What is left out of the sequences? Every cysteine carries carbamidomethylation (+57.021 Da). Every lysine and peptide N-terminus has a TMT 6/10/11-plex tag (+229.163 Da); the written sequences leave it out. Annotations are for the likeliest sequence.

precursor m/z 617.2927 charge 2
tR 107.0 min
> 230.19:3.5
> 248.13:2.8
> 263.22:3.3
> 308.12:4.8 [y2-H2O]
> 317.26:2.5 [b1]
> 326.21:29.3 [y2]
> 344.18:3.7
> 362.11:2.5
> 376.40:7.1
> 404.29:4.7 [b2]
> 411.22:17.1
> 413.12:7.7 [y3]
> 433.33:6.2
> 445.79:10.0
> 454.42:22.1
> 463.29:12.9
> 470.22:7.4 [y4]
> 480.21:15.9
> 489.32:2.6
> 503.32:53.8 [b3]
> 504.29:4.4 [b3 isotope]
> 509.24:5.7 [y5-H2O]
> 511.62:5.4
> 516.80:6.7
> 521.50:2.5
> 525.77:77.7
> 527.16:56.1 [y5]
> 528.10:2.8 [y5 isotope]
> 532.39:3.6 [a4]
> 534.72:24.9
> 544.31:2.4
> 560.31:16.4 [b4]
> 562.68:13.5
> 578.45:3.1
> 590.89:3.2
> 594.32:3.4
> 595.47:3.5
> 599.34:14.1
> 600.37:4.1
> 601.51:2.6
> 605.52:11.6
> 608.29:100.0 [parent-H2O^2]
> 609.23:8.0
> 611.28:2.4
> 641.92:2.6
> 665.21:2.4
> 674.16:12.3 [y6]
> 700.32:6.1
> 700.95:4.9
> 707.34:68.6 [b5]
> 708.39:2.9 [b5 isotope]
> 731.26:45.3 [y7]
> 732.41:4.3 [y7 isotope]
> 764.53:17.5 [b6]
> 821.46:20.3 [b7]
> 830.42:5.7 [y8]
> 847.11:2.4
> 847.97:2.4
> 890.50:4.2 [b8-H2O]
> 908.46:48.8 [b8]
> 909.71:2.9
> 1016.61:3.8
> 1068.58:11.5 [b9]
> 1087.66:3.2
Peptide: SSVGFGGSCF
Est. probability: 0.99
Mods: only the fixed ones
Formula: C51[13C]4H81N12[15N]O17S
Monoisotopic mass: 1232.5699 Da
Share of listed intensity explained: 62%
Bonds covered: 9 of 9
Protein's organism: Paratrimastix pyriformis
Precursor neutral mass: 1232.571 Da
Order not fixed by the main ion series: none

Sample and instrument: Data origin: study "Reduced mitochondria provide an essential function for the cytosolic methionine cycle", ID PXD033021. Species: Paratrimastix pyriformis. Enzyme used for proteolysis: trypsin. Which instrument and fragmentation? Orbitrap Fusion and CID. Fragment masses are of low resolution, good to about 0.5 m/z.